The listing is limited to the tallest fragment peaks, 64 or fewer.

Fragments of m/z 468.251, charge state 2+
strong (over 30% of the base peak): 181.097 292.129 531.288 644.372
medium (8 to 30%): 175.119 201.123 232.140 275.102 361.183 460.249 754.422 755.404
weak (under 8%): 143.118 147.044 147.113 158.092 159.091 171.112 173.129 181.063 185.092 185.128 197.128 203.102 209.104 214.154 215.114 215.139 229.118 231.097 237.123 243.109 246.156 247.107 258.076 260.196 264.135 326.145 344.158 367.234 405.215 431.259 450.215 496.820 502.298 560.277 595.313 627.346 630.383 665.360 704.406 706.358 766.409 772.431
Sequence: YQLAVEGR
Estimated confidence: high
Monoisotopic mass: 934.4872 Da
Intensity explained: 71%
Backbone bonds with an ion: 7 of 7
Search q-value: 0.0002
Organism: Caenorhabditis elegans
Precursor neutral mass: 934.487 Da
Order taken from the database: none
Assignments:
ion	m/z
y1	175.119
y2	232.140
y3	361.183
y4	460.249
y5	531.288
y6	644.372
y7	772.431
b2	292.129
b3	405.215
y1-NH3	158.092
y2-NH3	215.114
y3-NH3	344.158
y6-NH3	627.346
y7-H2O	754.422
y7-NH3	755.404
b2-NH3	275.102
a2	264.135
int AV-CO	143.118
int AV	171.112
int LA	185.128
int VE-CO	201.123
int VE	229.118

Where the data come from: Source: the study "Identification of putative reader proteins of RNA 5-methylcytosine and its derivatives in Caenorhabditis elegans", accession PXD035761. Material from Caenorhabditis elegans was analysed. The sample: material: whole worm lysate, RNA bait pulldown; time: gravid adult; medium: NGM plates with E. coli HB101. Enzyme: trypsin. The mass spectrometer was Q Exactive. These are deconvoluted peaks, so an ion of higher charge, the precursor included, can appear at its 1+ m/z.